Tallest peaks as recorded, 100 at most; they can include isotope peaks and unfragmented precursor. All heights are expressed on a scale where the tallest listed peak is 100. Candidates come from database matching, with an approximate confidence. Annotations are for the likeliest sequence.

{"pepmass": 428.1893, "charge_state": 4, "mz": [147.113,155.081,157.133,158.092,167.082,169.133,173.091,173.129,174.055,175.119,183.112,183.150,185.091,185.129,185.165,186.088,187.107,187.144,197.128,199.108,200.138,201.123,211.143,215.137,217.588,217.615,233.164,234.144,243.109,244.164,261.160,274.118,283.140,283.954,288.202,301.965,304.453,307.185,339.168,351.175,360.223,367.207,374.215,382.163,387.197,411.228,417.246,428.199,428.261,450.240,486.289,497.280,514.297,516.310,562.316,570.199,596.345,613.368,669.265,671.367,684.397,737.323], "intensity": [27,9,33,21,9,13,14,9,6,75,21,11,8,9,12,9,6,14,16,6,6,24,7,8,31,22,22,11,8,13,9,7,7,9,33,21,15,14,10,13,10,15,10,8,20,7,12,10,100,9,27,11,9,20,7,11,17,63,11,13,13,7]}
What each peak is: 175.119 -> y1 +R, 288.202 -> y2 +L, 417.246 -> y3 +E, 339.168 -> y5^2+ +EM, 174.055 -> b1 +[+42.0106]-M, 158.092 -> y1-NH3
Top hit: [+42.0106]-MSTGSVSDPEEMELR
ID confidence: strong
Modifications: acetylation on the N-terminus
Formula: C68H112N18O29S2
Explained intensity: 15%
Bond coverage: 5 of 14
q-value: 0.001
Source protein: Musculin (MSC, O60682)
Location: 1-15
Organism: Homo sapiens
Neutral mass: 1708.728 Da
Stretches of unproven order: S2-E10, E11-M12

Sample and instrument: The material is from Homo sapiens. Sample conditions: material: cells; extract: streptavidin pull-down of biotinylated proteins. Cleavage enzyme: trypsin. Spectra were acquired on Q Exactive HF. The software merged each recognised isotope cluster into one peak at charge 1.